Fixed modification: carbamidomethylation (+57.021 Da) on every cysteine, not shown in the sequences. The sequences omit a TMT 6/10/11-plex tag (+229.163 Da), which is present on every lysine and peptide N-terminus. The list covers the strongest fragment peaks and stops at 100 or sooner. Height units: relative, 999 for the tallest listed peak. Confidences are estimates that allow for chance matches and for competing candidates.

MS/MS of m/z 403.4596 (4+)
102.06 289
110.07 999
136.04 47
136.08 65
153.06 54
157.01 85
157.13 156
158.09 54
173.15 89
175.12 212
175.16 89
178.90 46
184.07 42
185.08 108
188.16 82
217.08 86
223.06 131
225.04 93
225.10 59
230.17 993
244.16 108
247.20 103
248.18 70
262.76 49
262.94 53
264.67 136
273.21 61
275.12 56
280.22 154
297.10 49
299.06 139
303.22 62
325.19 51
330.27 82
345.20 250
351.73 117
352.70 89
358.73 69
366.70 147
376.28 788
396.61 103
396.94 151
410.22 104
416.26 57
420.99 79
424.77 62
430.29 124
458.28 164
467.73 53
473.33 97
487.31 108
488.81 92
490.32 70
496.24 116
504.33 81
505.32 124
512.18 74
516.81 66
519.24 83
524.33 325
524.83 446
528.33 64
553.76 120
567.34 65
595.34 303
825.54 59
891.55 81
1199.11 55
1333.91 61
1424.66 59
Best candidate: DLHHSN[Deamidated]GDEK
Confidence: confident
Molecular formula: C62[13C]8H109N17[15N]2O24
Calculated monoisotopic mass: 1609.8102 Da
Mass error: -0.6 ppm
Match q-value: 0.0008
Identified fragments: 376.28 y1; 505.32 y2; 345.20 b1; 458.28 b2; 595.34 b3; 366.70 b4²⁺; 410.22 b5²⁺; 467.73 b6²⁺; 496.24 b7²⁺; 553.76 b8²⁺; 487.31 y2-H2O; 244.16 y2-H2O²⁺; 430.29 a2; 567.34 a3; 102.06 immonium E; 110.07 immonium H; 230.17 cleaved tag

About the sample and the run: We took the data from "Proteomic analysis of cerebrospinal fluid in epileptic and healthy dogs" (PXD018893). Sample source (organism): Canis lupus familiaris. The sample: material: cerebrospinal fluid. Digestion protease: trypsin. Tandem mass spectra were obtained on Q Exactive Plus.